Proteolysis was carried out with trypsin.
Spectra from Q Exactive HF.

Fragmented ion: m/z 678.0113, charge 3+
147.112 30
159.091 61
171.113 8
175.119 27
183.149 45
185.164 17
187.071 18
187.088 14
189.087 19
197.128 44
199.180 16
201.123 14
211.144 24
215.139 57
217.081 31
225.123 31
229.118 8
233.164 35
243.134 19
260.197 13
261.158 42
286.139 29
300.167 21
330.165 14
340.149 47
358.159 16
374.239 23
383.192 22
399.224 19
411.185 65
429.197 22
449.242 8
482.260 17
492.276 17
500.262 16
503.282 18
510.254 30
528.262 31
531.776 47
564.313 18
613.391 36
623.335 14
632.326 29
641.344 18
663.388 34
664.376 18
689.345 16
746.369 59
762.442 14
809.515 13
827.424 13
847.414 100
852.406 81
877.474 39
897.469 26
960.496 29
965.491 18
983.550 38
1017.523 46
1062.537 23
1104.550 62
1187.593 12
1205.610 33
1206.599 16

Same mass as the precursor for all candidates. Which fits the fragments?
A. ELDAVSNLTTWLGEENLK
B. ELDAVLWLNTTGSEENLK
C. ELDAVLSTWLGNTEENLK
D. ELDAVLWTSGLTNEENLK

Best fit: D
Matched fragment ions of the b and y series: 10 for A, 12 for B, 12 for C and 17 for D.

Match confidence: 0.99
Peak labels:
147.112 → y1
159.091 → W immonium
171.113 → internal AV
187.071 → internal DA
189.087 → internal TS
201.123 → internal LD-CO
215.139 → a2
225.123 → b2-H2O
229.118 → internal LD
243.134 → b2
260.197 → y2
286.139 → internal DAV
330.165 → a3
340.149 → b3-H2O
358.159 → b3
374.239 → y3
399.224 → internal LDAV
411.185 → b4-H2O
429.197 → b4
500.262 → y9-H2O++
503.282 → y4
510.254 → b5-H2O
528.262 → b5
623.335 → b6-H2O
632.326 → y5
641.344 → b6
746.369 → y6
827.424 → b7
847.414 → y7
960.496 → y8
1017.523 → y9
1104.550 → y10
1187.593 → y11-H2O
1205.610 → y11